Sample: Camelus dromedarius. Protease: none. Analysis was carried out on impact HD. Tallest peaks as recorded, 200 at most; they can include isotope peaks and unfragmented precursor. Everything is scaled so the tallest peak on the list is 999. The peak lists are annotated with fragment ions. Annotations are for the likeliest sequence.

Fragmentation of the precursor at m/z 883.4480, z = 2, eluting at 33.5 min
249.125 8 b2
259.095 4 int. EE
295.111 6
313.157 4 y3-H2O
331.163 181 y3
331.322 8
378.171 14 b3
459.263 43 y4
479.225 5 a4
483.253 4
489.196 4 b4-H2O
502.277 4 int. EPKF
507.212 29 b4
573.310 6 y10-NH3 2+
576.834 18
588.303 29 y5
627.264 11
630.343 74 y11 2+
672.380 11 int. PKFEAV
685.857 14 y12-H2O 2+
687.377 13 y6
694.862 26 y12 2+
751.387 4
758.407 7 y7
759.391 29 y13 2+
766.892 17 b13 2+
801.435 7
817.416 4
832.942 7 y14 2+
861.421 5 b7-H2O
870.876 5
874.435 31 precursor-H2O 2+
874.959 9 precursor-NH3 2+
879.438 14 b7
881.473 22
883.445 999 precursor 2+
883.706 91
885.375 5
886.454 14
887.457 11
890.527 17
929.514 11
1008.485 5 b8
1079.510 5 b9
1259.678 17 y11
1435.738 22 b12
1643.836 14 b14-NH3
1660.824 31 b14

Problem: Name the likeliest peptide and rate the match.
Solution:
  TFEEPKFEAVEKPQS - 99%

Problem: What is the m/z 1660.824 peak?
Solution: The m/z 1660.824 peak is b14, meaning the first 14 residues (TFEEPKFEAVEKPQ), charge 1+.

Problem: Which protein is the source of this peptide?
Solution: ATP synthase peripheral stalk subunit F6, mitochondrial (Cadr_000001018, A0A5N4EK76), residues 178 to 192.

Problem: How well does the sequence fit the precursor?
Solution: Calculated m/z: 883.4358; error: +13.8 ppm.